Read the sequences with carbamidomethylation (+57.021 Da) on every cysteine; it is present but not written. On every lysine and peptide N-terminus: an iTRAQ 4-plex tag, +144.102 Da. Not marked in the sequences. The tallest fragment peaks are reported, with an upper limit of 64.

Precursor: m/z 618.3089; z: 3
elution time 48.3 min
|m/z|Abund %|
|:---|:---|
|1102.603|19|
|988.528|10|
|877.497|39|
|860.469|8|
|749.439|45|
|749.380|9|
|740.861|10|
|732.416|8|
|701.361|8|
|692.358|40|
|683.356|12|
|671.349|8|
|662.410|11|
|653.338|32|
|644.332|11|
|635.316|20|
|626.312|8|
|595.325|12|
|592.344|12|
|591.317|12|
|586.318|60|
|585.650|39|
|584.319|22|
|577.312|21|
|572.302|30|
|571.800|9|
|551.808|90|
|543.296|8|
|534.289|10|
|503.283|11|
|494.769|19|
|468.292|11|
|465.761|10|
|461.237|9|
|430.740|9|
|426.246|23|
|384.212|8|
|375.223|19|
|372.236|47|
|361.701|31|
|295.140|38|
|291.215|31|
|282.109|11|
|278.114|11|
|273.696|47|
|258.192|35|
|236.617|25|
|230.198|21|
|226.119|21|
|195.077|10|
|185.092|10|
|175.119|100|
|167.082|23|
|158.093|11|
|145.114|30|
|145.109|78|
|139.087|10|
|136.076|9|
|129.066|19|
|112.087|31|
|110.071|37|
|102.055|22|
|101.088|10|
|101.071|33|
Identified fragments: 175.119 y1 +R, 662.410 y4 +SQK, 749.439 y5 +S, 375.223 y5^2, 877.497 y6 +Q, 503.283 y7^2 +Q, 1102.603 y8 +P, 551.808 y8^2, 635.316 y9^2 +S[+79.9663], 258.192 b1 +L, 372.236 b2 +N, 584.319 b4 +PD, 158.093 y1-NH3, 732.416 y5-NH3, 860.469 y6-NH3, 430.740 y6-NH3^2, 988.528 y7-NH3, 494.769 y7-NH3^2, 543.296 y8-NH3^2, 586.318 y9-H3PO4^2, 626.312 y9-H2O^2, 692.358 y11-H3PO4^2, 749.380 y12-H3PO4^2, 653.338 b5-H3PO4, 230.198 a1, 585.650 precursor-H3PO4^3, 226.119 internal-PQ, 101.071 Q immonium, 112.087 R-NH3 immonium, 145.109 whole tag
Possible peptides:
- LNPDS[+79.9663]PQQSSQKR [99%]
Precursor mass error: -1.9 ppm; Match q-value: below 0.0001; Residues whose order the peaks leave open: P3-D4, S10-K12

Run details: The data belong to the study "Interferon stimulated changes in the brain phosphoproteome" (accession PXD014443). The sample was obtained from Mus musculus. Recorded for this sample: material: primary astrocytes; extract: singly phosphorylated peptides; fraction: 2. Proteolytic enzyme: trypsin. Mass spectrometer: Q Exactive.